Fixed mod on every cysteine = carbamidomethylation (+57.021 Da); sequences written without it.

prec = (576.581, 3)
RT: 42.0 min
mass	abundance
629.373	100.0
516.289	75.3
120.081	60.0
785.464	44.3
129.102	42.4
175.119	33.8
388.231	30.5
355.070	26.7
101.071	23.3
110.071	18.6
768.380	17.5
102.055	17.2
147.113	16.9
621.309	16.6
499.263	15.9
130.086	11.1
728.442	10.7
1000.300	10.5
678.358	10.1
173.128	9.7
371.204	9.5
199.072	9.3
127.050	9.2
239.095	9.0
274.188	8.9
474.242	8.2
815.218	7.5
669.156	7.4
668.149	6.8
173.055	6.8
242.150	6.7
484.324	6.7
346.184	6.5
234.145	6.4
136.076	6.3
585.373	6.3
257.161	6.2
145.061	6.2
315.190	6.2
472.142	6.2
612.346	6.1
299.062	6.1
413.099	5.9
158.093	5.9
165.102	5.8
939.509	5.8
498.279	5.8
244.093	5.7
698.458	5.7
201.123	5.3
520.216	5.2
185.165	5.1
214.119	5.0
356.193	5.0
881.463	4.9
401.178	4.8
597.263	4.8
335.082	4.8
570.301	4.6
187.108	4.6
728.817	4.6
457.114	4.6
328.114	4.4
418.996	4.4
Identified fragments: {"y1": 175.119, "y2": 274.188, "y3": 388.231, "y4": 516.289, "y5": 629.373, "y5++": 315.190, "y6": 728.442, "y7": 785.464, "y12++": 728.817, "b2": 173.055, "b6": 668.149, "b7": 815.218, "b9": 1000.300, "y1-NH3": 158.093, "y2-NH3": 257.161, "y3-NH3": 371.204, "y4-H2O": 498.279, "y4-NH3": 499.263, "y5-NH3": 612.346, "a2": 145.061, "internal-VN": 214.119, "internal-LQ": 242.150, "internal-LQN": 356.193, "imm(Q)": 101.071, "imm(F)": 120.081}
Rank 1: GDVNDNFQGVLQNVR with an iron(III) ion in place of three protons (+52.911 Da); the site is not settled
Est. probability: 0.90
Measured neutral mass: 1726.721 Da

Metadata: This sample is of Mus musculus origin. Experimental condition: material: blood plasma. Protease for the digest: trypsin. Fragmentation by HCD.